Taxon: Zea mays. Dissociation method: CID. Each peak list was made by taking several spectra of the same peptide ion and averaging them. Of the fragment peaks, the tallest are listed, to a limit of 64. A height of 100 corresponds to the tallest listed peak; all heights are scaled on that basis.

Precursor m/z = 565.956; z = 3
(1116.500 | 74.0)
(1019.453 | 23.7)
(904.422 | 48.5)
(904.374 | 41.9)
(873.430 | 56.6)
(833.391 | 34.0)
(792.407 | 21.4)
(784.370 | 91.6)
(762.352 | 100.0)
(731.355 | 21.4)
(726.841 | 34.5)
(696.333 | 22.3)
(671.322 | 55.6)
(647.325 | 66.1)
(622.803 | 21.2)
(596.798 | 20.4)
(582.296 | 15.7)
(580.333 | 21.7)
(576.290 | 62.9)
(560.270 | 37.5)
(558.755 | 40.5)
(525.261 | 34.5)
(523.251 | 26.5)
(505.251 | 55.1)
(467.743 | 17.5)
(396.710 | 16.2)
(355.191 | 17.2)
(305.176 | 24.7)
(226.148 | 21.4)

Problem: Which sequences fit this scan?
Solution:
1) KPEPKPDAADAAAESAK (very high)

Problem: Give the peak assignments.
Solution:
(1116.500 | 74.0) [y12]
(1019.453 | 23.7) [y11]
(904.422 | 48.5) [y10]
(904.374 | 41.9) [?]
(873.430 | 56.6) [?]
(833.391 | 34.0) [y9]
(792.407 | 21.4) [b7]
(784.370 | 91.6) [y16^2+]
(762.352 | 100.0) [y8]
(731.355 | 21.4) [?]
(726.841 | 34.5) [y15-H2O^2+]
(696.333 | 22.3) [b14^2+]
(671.322 | 55.6) [y14^2+]
(647.325 | 66.1) [y7]
(622.803 | 21.2) [y13^2+]
(596.798 | 20.4) [?]
(582.296 | 15.7) [?]
(580.333 | 21.7) [b5]
(576.290 | 62.9) [y6]
(560.270 | 37.5) [parent-NH3^3+]
(558.755 | 40.5) [y12^2+]
(525.261 | 34.5) [b10^2+]
(523.251 | 26.5) [y16^3+]
(505.251 | 55.1) [y5]
(467.743 | 17.5) [b9^2+]
(396.710 | 16.2) [b7^2+]
(355.191 | 17.2) [b3]
(305.176 | 24.7) [y3]
(226.148 | 21.4) [b2]